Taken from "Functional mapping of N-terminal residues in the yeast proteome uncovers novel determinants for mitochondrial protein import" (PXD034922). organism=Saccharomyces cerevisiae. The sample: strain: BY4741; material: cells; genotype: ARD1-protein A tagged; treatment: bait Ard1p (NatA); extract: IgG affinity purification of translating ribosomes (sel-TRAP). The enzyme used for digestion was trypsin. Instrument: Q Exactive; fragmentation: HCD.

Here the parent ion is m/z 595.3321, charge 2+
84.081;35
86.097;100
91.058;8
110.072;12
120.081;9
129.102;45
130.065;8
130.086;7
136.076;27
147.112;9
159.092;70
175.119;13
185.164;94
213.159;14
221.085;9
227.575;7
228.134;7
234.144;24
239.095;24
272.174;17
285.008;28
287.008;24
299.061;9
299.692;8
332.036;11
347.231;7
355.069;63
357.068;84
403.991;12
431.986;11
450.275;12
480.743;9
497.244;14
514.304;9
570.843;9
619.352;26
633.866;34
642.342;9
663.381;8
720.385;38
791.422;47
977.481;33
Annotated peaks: imm. K-NH3 (84.081) | imm. L/I (86.097) | y1-H2O (129.102) | y1-NH3 (130.086) | y1 (147.112) | imm. W (159.092) | a2 (185.164) | b2 (213.159) | y2 (234.144) | y3 (347.231) | y9-NH3(2+) (480.743) | y7 (720.385) | y8 (791.422)
Proposed peptide: LVWAGNTTISK (almost certain)
Mass error: -0.5 ppm
Explained intensity: 48%
Bond coverage: 6 of 10
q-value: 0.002
Protein match: Protein CFT1 (CFT1, Q06632)
Position in protein: 235-245
Taxon: Saccharomyces cerevisiae
Order taken from the database: L1-V2, G5-T8